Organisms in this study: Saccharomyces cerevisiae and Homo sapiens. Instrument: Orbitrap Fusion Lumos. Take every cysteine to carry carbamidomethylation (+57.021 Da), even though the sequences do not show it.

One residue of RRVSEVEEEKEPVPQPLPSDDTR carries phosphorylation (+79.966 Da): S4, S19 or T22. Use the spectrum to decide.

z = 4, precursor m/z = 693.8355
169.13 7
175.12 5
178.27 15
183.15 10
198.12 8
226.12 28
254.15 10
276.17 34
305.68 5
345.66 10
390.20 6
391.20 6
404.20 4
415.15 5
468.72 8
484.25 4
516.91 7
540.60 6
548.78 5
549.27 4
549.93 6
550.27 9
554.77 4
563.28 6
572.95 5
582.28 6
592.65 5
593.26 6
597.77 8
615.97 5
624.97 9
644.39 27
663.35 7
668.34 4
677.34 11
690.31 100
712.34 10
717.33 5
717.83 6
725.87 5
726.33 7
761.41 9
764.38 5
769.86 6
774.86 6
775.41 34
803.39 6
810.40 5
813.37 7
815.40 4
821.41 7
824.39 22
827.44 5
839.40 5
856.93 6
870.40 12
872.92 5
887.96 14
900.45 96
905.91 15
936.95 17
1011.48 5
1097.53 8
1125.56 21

The signal assigned to y6++ at 345.66, y6 at 690.31 and y8 at 900.45 is compatible with S4 and not with S19. ion(s): y2 at 276.17, y6 at 690.31 and y8 at 900.45 | fits: S4 | does not fit: T22. site: S4 | peptide: RRVS[+79.9663]EVEEEKEPVPQPLPSDDTR.

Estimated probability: 0.99
Identified fragments: {"175.12": "y1", "276.17": "y2", "391.20": "y3", "593.26": "y5", "690.31": "y6", "345.66": "y6++", "803.39": "y7", "900.45": "y8", "1125.56": "y10", "563.28": "y10++", "725.87": "y13++", "1097.53": "y19++", "404.20": "b6++", "468.72": "b7++", "597.77": "b9++", "726.33": "b11++", "774.86": "b12++", "516.91": "b12+++", "824.39": "b13++", "549.93": "b13+++", "872.92": "b14++", "582.28": "b14+++", "936.95": "b15++", "624.97": "b15+++", "1011.48": "y9-NH3", "554.77": "y10-NH3++", "305.68": "b5-H3PO4++", "484.25": "b8-H3PO4++", "548.78": "b9-H3PO4++", "677.34": "b11-H3PO4++", "717.33": "b11-H2O++", "775.41": "b13-H3PO4++", "887.96": "b15-H3PO4++", "198.12": "internal PQ-CO", "226.12": "internal PQ", "415.15": "internal PSDD", "550.27": "b13+++ 13C", "717.83": "b11-H2O++ 13C"}